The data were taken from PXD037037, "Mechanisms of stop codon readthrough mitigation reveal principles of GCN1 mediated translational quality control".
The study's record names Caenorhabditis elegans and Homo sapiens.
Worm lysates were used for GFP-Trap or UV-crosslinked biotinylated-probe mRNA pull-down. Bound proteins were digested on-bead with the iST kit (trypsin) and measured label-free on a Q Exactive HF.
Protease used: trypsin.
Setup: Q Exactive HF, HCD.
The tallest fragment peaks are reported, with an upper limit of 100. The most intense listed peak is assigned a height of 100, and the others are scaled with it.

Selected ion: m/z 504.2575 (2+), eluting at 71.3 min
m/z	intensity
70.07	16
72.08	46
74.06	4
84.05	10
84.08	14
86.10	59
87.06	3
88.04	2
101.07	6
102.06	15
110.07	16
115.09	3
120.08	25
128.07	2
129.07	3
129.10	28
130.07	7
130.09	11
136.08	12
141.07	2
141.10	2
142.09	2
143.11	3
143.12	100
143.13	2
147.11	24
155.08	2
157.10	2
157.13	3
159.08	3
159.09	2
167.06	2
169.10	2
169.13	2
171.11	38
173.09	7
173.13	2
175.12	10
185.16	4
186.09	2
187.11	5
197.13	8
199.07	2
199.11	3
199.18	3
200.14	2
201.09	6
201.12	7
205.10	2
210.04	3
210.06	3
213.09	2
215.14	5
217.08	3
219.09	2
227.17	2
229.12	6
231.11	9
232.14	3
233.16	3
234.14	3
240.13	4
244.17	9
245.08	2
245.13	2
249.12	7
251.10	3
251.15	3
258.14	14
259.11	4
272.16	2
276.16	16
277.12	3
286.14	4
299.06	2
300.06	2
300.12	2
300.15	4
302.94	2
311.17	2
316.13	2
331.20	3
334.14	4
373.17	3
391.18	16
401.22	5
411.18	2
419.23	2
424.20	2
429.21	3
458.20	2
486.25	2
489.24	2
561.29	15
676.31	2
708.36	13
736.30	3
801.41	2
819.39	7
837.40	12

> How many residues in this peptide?
Peptide length = 9 residues.

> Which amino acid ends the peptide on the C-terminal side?
K (lysine).

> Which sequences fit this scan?
1) AVEFGIDEK (confident, 99%)

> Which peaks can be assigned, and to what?
143.12 [a2+], 86.10 [imm(L/I)], 72.08 [imm(V)], 171.11 [b2+], 129.10 [y1-H2O+], 120.08 [imm(F)], 147.11 [y1+], 276.16 [y2+], 391.18 [y3+], 561.29 [y5+], 102.06 [imm(E)], 258.14 [y2-H2O+], 84.08 [imm(K-NH3)], 708.36 [y6+], 837.40 [y7+], 130.09 [y1-NH3+], 84.05 [imm(E-H2O)], 819.39 [y7-H2O+], 201.12 [internal VE-CO], 249.12 [internal EF-CO], 229.12 [internal VE], 334.14 [internal EFG], 259.11 [internal EF-H2O], 300.15 [b3+], 286.14 [internal GID], 429.21 [b4-H2O+], 277.12 [internal EF], 217.08 [internal DE-CO], 373.17 [y3-H2O+], 245.08 [internal DE], 205.10 [internal FG], 486.25 [y4-H2O+], 88.04 [imm(D)], 272.16 [a3+]